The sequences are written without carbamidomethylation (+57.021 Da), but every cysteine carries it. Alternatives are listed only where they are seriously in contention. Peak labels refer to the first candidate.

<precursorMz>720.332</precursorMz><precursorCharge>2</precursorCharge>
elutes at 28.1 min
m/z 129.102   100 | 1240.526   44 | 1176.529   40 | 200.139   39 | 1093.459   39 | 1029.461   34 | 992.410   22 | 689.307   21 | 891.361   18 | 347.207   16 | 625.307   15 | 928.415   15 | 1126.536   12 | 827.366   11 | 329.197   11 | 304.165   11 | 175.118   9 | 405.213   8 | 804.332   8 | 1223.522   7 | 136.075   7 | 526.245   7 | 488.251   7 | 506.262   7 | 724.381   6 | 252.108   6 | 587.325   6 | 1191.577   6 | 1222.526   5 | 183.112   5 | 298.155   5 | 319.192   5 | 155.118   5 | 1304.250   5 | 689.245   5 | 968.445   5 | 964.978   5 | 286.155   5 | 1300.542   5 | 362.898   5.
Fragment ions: 136.08 (Y immonium) | 175.12 (y1) | 183.11 (b2-NH3) | 200.14 (b2) | 329.20 (b3-H2O) | 347.21 (b3) | 526.25 (y4) | 625.31 (y5-CH4SO) | 689.31 (y5) | 804.33 (y6) | 827.37 (y7-CH4SO) | 891.36 (y7) | 928.42 (y8-CH4SO) | 992.41 (y8) | 1029.46 (y9-CH4SO) | 1093.46 (y9) | 1176.53 (y10-CH4SO) | 1222.53 (y10-H2O) | 1223.52 (y10-H2O M+1) | 1240.53 (y10)
Top hit: AKFTTSDYGM(ox)FR
Est. probability: 99%
Modifications: oxidation on M10
Cleavages seen: 8 of 11
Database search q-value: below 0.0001

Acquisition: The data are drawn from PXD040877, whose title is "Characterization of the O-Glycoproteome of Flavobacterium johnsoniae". Material from Flavobacterium johnsoniae UW101 was analysed. Sample details: strain: UW101; extract: SDS-PAGE gel bands, trypsin digest. Proteolysis: trypsin. Instrument | Orbitrap Fusion Lumos.